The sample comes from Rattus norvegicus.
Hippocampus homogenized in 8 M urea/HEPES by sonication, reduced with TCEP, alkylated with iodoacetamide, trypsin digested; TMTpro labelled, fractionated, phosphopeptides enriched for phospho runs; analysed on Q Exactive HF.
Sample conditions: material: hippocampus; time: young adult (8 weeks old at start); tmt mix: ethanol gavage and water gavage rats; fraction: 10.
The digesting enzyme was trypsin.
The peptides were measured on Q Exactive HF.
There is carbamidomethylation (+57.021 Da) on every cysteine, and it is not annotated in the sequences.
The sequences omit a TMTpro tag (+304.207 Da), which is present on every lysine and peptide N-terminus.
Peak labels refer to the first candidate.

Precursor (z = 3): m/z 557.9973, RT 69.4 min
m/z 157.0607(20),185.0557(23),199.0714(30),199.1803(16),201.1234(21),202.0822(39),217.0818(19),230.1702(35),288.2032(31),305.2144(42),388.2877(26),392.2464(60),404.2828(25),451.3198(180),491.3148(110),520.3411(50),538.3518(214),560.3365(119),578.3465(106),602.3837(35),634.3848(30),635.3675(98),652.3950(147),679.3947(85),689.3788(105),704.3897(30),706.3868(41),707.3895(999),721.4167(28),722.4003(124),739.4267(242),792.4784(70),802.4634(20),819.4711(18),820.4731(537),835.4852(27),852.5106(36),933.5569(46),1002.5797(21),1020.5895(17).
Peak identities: 451.3198 [y1+] | 538.3518 [y2+] | 652.3950 [y3+] | 739.4267 [y4+] | 852.5106 [y5+] | 392.2464 [b1+] | 491.3148 [b2+] | 578.3465 [b3+] | 707.3895 [b4+] | 820.4731 [b5+] | 933.5569 [b6+] | 1020.5895 [b7+] | 520.3411 [y2-H2O+] | 634.3848 [y3-H2O+] | 635.3675 [y3-NH3+] | 721.4167 [y4-H2O+] | 722.4003 [y4-NH3+] | 835.4852 [y5-NH3+] | 560.3365 [b3-H2O+] | 689.3788 [b4-H2O+] | 802.4634 [b5-H2O+] | 1002.5797 [b7-H2O+] | 679.3947 [a4+] | 792.4784 [a5+] | 199.0714 [int(SE-H2O)] | 201.1234 [int(LS)] | 202.0822 [int(SN)] | 217.0818 [int(SE)] | 305.2144 [cleaved tag]
Call: SVSELLSNSK (very high, 99%)
Calculated mass: 1670.9700 Da
Cleavages seen: 9 of 9
Observed mass: 1670.970 Da